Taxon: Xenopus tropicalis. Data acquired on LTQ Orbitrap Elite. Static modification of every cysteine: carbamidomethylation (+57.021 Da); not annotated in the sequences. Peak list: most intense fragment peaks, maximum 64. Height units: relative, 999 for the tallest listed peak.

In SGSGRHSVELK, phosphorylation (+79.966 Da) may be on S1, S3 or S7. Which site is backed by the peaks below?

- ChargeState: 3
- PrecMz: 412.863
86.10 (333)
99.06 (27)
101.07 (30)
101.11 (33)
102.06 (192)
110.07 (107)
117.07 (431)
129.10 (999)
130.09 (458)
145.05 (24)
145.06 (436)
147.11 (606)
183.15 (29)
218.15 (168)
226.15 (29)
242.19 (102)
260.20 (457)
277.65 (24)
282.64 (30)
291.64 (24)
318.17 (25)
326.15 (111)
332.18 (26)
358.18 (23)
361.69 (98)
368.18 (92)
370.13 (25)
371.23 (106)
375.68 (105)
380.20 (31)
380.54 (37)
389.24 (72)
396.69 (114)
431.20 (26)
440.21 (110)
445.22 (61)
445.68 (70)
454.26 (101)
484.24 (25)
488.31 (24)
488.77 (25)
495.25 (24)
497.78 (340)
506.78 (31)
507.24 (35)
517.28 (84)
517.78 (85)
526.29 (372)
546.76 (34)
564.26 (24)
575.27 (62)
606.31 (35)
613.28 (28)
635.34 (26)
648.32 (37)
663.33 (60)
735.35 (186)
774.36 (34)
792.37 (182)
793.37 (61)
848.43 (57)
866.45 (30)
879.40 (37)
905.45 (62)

It is on S7, making the peptide SGSGRHS[+79.9663]VELK. It is S7, and not S3, that fits y6++ at 396.69, b5 at 445.22 and y6 at 792.37. The ions b2 at 145.06, y6++ at 396.69 and y6 at 792.37 fit S7 and not S1.

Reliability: firm, 98%
Peak assignments: 86.10 = imm L/I, 101.11 = imm K, 102.06 = imm E, 110.07 = imm H, 117.07 = a2, 129.10 = y1-H2O, 130.09 = y1-NH3, 145.06 = b2, 147.11 = y1, 242.19 = y2-H2O, 260.20 = y2, 282.64 = b6-H2O++, 291.64 = b6++, 326.15 = b7-H3PO4++, 358.18 = int(GSGR), 371.23 = y3-H2O, 375.68 = b8-H3PO4++, 380.20 = p-H3PO4+++, 380.54 = p-H3PO4+++ isotope, 389.24 = y3, 396.69 = y6++, 440.21 = b9-H3PO4++, 445.22 = b5, 454.26 = y8-H3PO4++, 488.31 = y4, 497.78 = y9-H3PO4++, 526.29 = y10-H3PO4++, 546.76 = y9++, 564.26 = b6-H2O, 575.27 = y10++, 774.36 = y6-H2O, 792.37 = y6, 793.37 = y6 isotope, 879.40 = b9-H3PO4